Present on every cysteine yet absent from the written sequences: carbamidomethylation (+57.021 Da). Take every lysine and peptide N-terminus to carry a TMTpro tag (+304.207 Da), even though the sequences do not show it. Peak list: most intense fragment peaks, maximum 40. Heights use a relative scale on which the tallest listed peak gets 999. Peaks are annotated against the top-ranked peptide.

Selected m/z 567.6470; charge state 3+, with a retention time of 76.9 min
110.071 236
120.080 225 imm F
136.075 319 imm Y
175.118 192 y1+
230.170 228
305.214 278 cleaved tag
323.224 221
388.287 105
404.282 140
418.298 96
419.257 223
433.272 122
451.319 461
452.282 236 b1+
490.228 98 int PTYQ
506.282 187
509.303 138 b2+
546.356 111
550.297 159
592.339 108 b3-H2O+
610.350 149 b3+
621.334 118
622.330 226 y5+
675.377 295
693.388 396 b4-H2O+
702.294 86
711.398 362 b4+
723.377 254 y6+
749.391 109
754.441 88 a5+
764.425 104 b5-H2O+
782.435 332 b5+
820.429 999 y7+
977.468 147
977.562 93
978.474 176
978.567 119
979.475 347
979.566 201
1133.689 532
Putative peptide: FGTTAVPTYQVGR (0.99)
Molecular formula: C71[13C]7H122N18[15N]2O22 | Theoretical neutral mass: 1699.9218 Da | Intensity explained: 50% | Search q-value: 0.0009 | Protein match: Pseudouridylate synthase 7 homolog (Pus7, Q91VU7) | Position in protein: 379-391 | Protein's organism: Mus musculus | Measured neutral mass: 1699.919 Da

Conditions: The sample was taken from Mus musculus. Experimental condition: material: chondrocytes; extract: total protein (unenriched); fraction: 12. Cleavage enzyme: trypsin. Instrument for these spectra: Orbitrap Fusion Lumos.